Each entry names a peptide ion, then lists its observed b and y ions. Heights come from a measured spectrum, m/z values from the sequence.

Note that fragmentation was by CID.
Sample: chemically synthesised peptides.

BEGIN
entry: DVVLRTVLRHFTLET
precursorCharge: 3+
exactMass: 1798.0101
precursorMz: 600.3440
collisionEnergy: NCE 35
> 215.103 3% (b2)
> 249.108 2% (y2)
> 292.182 1% (b5^2)
> 314.171 1% (b3)
> 342.706 1% (b6^2)
> 362.192 1% (y3)
> 374.187 1% (y6^2)
> 392.240 1% (b7^2)
> 427.255 1% (b4)
> 448.782 1% (b8^2)
> 452.238 1% (y7^2)
> 463.240 1% (y4)
> 508.780 4% (y8^2)
> 526.832 4% (b9^2)
> 558.314 1% (y9^2)
> 583.356 1% (b5)
> 595.362 1% (b10^2)
> 608.838 1% (y10^2)
> 610.308 1% (y5)
> 668.896 11% (b11^2)
> 684.404 2% (b6)
> 686.888 1% (y11^2)
> 719.420 39% (b12^2)
> 743.430 3% (y12^2)
> 747.367 1% (y6)
> 775.962 100% (b13^2)
> 783.472 2% (b7)
> 792.965 11% (y13^2)
> 840.483 79% (b14^2)
> 842.499 3% (y14^2)
> 896.556 1% (b8)
> 903.468 1% (y7)
> 1016.552 1% (y8)
> 1052.657 1% (b9)
> 1189.716 1% (b10)
END

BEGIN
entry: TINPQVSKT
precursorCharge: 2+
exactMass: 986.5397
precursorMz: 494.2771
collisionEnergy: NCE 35
> 215.139 32% (b2)
> 248.160 3% (y2)
> 281.663 1% (y5^2)
> 329.182 18% (b3)
> 330.190 4% (y6^2)
> 335.193 8% (y3)
> 387.211 14% (y7^2)
> 426.235 3% (b4)
> 434.748 16% (b8^2)
> 443.753 2% (y8^2)
> 554.293 3% (b5)
> 562.320 1% (y5)
> 653.362 11% (b6)
> 659.372 43% (y6)
> 740.394 7% (b7)
> 773.415 100% (y7)
> 868.489 5% (b8)
> 886.499 1% (y8)
END

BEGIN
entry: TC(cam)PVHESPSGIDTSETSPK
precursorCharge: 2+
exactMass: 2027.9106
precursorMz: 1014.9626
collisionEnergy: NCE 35
> 331.198 6% (y3)
> 359.138 4% (b3)
> 432.245 9% (y4)
> 458.207 15% (b4)
> 489.243 3% (y9^2)
> 498.216 1% (b9^2)
> 561.270 4% (y11^2)
> 561.288 4% (y5)
> 583.269 2% (b11^2)
> 595.266 11% (b5)
> 640.782 1% (b12^2)
> 648.320 2% (y6)
> 653.312 2% (y13^2)
> 691.306 4% (b13^2)
> 724.308 56% (b6)
> 749.368 35% (y7)
> 799.344 2% (b15^2)
> 811.340 52% (b7)
> 864.395 33% (y8)
> 884.423 75% (y17^2)
> 908.393 3% (b8)
> 964.439 11% (y18^2)
> 977.479 4% (y9)
> 995.425 6% (b9)
> 1034.500 11% (y10)
> 1052.447 5% (b10)
> 1121.532 15% (y11)
> 1165.531 14% (b11)
> 1218.585 100% (y12)
> 1280.558 37% (b12)
> 1305.617 88% (y13)
> 1381.605 4% (b13)
> 1434.659 39% (y14)
> 1468.637 2% (b14)
> 1571.718 45% (y15)
> 1597.680 7% (b15)
> 1670.787 2% (y16)
> 1698.728 1% (b16)
> 1767.840 22% (y17)
> 1785.760 12% (b17)
END

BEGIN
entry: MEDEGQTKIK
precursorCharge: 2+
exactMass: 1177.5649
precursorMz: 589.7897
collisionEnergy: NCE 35
> 260.197 25% (y2)
> 261.090 33% (b2)
> 376.117 42% (b3)
> 388.292 23% (y3)
> 402.235 13% (y7^2)
> 459.748 83% (y8^2)
> 489.340 28% (y4)
> 505.160 40% (b4)
> 516.737 46% (b9^2)
> 562.181 58% (b5)
> 617.398 9% (y5)
> 674.420 63% (y6)
> 690.240 7% (b6)
> 791.288 17% (b7)
> 803.462 61% (y7)
> 918.489 100% (y8)
> 919.383 67% (b8)
> 1032.467 64% (b9)
> 1047.532 9% (y9)
END